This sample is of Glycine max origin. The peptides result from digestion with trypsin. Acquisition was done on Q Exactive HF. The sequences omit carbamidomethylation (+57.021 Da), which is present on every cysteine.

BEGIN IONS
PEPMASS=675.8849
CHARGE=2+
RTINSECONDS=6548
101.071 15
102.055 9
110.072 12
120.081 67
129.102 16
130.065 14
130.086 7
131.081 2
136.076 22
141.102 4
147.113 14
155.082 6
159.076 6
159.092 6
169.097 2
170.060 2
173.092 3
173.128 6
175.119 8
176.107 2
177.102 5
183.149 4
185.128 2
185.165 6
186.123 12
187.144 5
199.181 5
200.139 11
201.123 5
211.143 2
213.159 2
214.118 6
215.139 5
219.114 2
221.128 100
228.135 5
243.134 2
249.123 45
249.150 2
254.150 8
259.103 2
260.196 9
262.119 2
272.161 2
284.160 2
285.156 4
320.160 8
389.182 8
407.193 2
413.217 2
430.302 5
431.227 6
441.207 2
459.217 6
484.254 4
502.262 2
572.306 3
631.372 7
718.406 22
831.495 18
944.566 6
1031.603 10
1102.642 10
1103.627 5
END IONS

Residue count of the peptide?
Number of residues: 13.

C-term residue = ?
Lysine, i.e. K.

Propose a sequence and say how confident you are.
TFASLISSNGLIK (very high)

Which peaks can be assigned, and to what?
* 120.081 = imm(F)
* 129.102 = y_1-H2O
* 130.086 = y_1-NH3
* 131.081 = int(AS-CO)
* 147.113 = y_1
* 159.076 = int(AS)
* 173.128 = int(SL-CO)
* 201.123 = int(SL)
* 219.114 = int(FA)
* 221.128 = a_2
* 249.123 = b_2
* 254.150 = int(ASL-H2O)
* 259.103 = int(SNG)
* 260.196 = y_2
* 272.161 = int(ASL)
* 285.156 = int(NGL)
* 320.160 = b_3
* 389.182 = b_4-H2O
* 407.193 = b_4
* 430.302 = y_4
* 502.262 = b_5-H2O
* 631.372 = y_6
* 718.406 = y_7
* 831.495 = y_8
* 944.566 = y_9
* 1031.603 = y_10
* 1102.642 = y_11

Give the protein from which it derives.
FAS1 domain-containing protein (LOC100787866, I1L6T4), residues 194 to 206; it is shared, with other genes numbering 1.

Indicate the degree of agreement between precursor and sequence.
The computed m/z is 675.8850; the error is therefore -0.2 ppm.

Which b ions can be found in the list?
b2, b3 and b4.

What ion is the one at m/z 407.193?
The identity of the m/z 407.193 peak is b_4: the first 4 residues (TFAS), charge 1+.